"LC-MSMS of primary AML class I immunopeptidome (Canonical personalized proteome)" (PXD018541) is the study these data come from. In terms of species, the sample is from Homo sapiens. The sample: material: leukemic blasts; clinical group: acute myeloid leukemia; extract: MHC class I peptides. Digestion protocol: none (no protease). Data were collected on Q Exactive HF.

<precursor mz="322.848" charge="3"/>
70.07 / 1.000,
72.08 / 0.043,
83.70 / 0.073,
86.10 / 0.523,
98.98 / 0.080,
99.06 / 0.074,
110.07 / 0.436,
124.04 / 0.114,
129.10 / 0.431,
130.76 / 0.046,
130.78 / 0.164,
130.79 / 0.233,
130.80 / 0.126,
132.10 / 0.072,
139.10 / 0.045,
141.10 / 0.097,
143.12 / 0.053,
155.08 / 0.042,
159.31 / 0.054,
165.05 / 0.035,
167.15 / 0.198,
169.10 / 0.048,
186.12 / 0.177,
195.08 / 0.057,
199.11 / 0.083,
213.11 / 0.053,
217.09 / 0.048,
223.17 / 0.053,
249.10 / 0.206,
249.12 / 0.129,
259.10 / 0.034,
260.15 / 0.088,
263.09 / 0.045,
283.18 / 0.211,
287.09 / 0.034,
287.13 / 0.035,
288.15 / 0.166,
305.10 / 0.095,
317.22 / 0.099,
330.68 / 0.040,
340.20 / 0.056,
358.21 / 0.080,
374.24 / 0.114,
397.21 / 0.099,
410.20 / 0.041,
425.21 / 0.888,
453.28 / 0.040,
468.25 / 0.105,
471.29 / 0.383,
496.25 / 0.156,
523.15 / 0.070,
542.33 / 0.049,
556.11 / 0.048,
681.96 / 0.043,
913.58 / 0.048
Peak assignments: 132.10 = y1, 317.22 = y3, 374.24 = y4, 471.29 = y5, 542.33 = y6, 340.20 = y7 2+, 288.15 = b2, 425.21 = b3, 213.11 = b3 2+, 496.25 = b4, 260.15 = a2, 397.21 = a3, 468.25 = a4, 141.10 = int(AP-CO), 155.08 = int(PG), 169.10 = int(AP), 186.12 = int(GK), 283.18 = int(PGK), 70.07 = imm. P, 86.10 = imm. L/I, 110.07 = imm. H
Sequence: RMHAPGKGL (99%)
Mods: none | Elemental formula: C41H71N15O10S | Calculated monoisotopic mass: 965.5229 Da | Bond coverage: 6 of 8 | Organism: Homo sapiens | Neutral mass: 965.522 Da | Stretches of unproven order: R1-M2, K7-G8